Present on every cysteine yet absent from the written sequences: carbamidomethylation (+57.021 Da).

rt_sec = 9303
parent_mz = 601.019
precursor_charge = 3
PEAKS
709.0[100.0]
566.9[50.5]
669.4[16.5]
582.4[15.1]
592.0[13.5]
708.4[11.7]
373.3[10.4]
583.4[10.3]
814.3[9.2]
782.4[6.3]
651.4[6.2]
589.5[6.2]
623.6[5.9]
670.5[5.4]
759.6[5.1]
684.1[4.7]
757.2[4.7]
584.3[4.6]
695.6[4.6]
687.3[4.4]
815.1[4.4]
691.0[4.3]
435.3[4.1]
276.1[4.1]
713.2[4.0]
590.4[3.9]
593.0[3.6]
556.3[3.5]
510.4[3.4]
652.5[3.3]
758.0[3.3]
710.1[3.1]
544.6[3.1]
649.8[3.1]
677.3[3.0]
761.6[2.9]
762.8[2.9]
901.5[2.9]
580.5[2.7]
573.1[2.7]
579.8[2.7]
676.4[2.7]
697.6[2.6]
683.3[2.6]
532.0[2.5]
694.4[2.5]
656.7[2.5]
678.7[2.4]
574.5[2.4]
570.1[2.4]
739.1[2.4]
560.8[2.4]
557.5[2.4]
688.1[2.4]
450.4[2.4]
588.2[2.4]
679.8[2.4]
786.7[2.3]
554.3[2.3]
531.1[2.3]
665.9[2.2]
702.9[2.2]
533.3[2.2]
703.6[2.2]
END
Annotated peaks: 435.3 (y3+ +FIR); 582.4 (y4+ +F); 782.4 (y6+ +SI); 566.9 (y10++); 556.3 (b5+); 669.4 (b6+ +I); 814.3 (b15++); 651.4 (b6-H2O+); 652.5 (b6-H2O+ isotope); 670.5 (b6+ isotope)
Rank 1: VNTLQIPPGVSIFFIR
Certainty: highly likely
Mods: none; Formula: C86H137N21O21; Calculated monoisotopic mass: 1800.0298 Da; Intensity explained: 29%; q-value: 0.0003; Organism: Magallana gigas; Neutral mass: 1800.035 Da; Order not fixed by the main ion series: V1-Q5, P7-V10, S11-I12, F14-I15

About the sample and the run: Organism(s): Magallana gigas. Sample conditions: material: gill mitochondria; extract: phosphoprotein-enriched mitochondrial proteins. The peptides come from proteins digested with trypsin. The experiment used CID for fragmentation. Fragment m/z values are accurate only to about 0.5.